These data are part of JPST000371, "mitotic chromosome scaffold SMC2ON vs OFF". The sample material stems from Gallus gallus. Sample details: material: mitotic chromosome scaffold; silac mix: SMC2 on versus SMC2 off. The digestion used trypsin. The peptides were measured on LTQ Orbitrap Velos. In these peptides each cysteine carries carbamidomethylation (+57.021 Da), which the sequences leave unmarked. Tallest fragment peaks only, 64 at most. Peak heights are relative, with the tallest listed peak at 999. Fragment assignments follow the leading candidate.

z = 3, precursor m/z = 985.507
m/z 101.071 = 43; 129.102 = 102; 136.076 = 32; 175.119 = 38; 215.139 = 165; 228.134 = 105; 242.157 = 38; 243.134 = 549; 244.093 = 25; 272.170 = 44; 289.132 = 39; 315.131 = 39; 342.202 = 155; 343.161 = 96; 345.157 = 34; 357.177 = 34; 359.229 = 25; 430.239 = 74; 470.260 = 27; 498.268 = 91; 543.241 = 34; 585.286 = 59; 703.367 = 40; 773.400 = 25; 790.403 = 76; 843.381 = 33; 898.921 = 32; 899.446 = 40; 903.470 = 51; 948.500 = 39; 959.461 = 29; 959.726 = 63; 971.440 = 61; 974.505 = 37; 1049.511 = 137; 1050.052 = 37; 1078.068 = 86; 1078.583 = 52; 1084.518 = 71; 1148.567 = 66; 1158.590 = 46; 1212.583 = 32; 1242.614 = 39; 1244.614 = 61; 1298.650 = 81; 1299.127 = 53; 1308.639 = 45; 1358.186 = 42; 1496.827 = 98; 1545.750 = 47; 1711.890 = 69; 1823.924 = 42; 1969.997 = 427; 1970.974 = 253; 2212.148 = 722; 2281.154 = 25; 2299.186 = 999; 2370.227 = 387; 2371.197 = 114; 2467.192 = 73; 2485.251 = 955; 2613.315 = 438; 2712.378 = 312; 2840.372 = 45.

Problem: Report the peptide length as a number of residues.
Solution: 30 residues in total.

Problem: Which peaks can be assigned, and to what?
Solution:
m/z 242.157: y2
m/z 430.239: y4
m/z 703.367: y7
m/z 790.403: y8
m/z 773.400: y16++
m/z 1711.890: y17
m/z 948.500: y19++
m/z 1078.068: y22++
m/z 2212.148: y23
m/z 2299.186: y24
m/z 2370.227: y25
m/z 2485.251: y26
m/z 2613.315: y27
m/z 2712.378: y28
m/z 243.134: b2
m/z 342.202: b3
m/z 470.260: b4
m/z 585.286: b5
m/z 2281.154: y24-H2O
m/z 1298.650: y27-NH3++
m/z 215.139: a2
m/z 228.134: int. VQ
m/z 244.093: int. QD
m/z 315.131: int. QDA
m/z 343.161: int. VQD
m/z 357.177: int. EVQ
m/z 101.071: imm Q

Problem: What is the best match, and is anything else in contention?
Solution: {"IEVQDASGGTTALR[Label:13C(6)15N(4)]PSASTQALSSSVSTSK[Label:13C(6)15N(2)]": "99%"}

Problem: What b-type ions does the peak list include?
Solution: b2, b3, b4 and b5.

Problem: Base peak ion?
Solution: mz=2299.186; ion=y24; description=the last 24 residues (SGGTTALRPSASTQALSSSVSTSK), charge 1+

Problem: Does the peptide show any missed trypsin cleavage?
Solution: No missed sites.